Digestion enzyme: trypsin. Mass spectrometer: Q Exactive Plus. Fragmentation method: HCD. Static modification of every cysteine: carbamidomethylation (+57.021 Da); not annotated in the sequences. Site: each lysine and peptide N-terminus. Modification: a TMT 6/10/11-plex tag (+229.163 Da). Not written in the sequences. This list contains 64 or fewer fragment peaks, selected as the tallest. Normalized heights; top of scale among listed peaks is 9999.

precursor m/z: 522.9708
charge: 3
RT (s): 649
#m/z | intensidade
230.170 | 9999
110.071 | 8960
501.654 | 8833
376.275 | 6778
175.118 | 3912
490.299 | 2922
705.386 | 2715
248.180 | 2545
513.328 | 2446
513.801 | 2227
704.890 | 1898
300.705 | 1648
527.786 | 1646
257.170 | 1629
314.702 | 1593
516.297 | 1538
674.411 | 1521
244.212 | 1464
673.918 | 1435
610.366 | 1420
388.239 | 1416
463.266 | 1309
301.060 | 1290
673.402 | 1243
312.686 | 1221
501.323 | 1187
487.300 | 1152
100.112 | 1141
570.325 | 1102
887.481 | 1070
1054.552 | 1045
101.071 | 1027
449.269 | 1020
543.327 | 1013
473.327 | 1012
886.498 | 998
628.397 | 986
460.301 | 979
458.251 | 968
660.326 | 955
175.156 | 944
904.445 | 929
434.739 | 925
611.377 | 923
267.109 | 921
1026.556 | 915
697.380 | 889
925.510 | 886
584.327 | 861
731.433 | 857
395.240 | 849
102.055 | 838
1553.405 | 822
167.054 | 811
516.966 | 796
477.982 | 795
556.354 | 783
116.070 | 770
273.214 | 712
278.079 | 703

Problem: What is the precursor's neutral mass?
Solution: 1565.891 Da, obtained as 3 × (m/z − 1.00728).

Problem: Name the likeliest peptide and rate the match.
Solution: RLEAPEEHK
Est. probability: 95%

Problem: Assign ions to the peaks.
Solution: 102.06 -> imm E, 110.07 -> imm H, 230.17 -> whole tag, 257.17 -> y2^2+, 312.69 -> y3-18^2+, 314.70 -> b3^2+, 376.28 -> y1, 434.74 -> y5^2+, 463.27 -> b6^2+, 513.33 -> y2, 516.97 -> precursor-18^3+, 527.79 -> b7^2+, 611.38 -> b3-17, 628.40 -> b3